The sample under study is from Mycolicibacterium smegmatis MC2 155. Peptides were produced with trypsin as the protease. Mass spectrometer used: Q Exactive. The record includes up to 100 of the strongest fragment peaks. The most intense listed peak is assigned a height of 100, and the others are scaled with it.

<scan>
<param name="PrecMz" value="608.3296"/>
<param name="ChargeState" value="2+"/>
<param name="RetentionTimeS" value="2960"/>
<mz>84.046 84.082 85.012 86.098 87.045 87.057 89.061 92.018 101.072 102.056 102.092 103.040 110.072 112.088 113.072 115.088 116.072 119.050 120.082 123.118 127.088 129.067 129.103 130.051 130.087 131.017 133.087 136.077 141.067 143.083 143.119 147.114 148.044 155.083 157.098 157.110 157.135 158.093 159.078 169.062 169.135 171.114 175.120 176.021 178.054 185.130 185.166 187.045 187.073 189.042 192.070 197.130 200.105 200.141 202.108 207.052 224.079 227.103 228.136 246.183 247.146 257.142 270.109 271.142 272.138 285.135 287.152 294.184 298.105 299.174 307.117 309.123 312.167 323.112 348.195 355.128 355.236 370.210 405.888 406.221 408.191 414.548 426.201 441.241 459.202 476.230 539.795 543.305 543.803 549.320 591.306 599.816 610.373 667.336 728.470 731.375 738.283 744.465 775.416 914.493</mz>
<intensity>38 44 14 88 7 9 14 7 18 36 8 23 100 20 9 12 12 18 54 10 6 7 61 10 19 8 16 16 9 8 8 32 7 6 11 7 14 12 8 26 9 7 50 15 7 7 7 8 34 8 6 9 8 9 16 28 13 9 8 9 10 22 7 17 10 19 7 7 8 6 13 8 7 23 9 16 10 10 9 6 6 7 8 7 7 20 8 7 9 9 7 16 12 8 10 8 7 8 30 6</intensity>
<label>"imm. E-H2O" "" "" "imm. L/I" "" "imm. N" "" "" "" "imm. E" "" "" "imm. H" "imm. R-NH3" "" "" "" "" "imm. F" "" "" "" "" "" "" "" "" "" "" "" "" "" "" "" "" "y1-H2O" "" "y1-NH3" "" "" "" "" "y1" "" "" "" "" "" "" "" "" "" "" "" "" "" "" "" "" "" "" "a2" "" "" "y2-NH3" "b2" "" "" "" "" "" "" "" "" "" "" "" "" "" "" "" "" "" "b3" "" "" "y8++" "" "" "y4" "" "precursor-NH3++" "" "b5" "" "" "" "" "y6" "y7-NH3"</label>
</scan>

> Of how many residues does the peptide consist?
A total of 9 residues.

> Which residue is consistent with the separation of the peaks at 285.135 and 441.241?
Taking the difference yields 156.106, in agreement with arginine (R), residue mass 156.101.

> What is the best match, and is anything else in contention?
HFRPEFLNR 95%

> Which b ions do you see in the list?
b2, b3 and b5.

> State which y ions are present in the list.
y1, y4, y6 and y8.

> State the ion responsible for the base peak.
The ion imm. H accounts for m/z 110.072: the immonium ion of histidine.

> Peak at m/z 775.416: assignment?
mz=775.416; ion=y6; description=the last 6 residues (PEFLNR), charge 1+